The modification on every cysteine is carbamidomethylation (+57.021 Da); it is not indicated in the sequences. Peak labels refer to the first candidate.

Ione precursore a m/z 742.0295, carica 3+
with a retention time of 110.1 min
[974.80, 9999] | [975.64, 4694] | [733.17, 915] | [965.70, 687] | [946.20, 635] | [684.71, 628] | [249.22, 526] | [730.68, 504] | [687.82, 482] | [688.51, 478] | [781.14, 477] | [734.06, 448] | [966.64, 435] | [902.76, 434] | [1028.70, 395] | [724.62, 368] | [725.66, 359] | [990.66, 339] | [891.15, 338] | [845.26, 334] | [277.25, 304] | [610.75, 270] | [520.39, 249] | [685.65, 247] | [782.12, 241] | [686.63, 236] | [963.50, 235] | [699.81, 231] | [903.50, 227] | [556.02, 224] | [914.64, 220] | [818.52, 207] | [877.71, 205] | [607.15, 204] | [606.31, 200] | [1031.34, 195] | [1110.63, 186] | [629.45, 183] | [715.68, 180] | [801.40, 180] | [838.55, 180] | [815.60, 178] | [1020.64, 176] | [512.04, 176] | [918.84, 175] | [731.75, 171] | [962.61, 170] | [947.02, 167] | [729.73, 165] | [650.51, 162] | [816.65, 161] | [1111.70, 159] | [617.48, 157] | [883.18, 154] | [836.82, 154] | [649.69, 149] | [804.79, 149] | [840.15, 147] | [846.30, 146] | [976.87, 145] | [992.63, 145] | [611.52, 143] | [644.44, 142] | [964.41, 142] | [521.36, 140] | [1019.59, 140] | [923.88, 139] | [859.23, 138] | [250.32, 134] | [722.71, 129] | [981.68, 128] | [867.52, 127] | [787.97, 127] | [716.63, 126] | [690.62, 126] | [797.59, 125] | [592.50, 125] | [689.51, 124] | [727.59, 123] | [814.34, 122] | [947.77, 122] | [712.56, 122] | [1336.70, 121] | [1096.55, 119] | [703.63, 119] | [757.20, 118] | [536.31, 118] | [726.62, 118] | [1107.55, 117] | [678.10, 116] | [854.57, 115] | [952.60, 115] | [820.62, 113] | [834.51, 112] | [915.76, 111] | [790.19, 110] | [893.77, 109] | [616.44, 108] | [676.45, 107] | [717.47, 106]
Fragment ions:
249.22,a_2
277.25,b_2
556.02,y_10(2+)
781.14,y_13(2+)
845.26,y_14(2+)
902.76,y_15(2+)
914.64,y_8
915.76,y_8 M+1
946.20,y_16(2+)
974.80,y_17(2+)
Potential peptides:
- YIGSDQWYTPVLADHTVMK (prob. 99%)
Chemical formula: C102H150N24O30S
Bond coverage: 7 of 18
Order not fixed by the main ion series: Y1-I2, W7-T9, P10-V11, L12-K19

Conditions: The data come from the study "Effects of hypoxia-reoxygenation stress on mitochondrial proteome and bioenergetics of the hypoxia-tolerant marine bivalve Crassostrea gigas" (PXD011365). Sample organism: Magallana gigas. Recorded for this sample: material: gill mitochondria; extract: phosphoprotein-enriched mitochondrial proteins. The enzyme used for digestion was trypsin. The data were collected using CID fragmentation. Fragment tolerance: 0.5 m/z.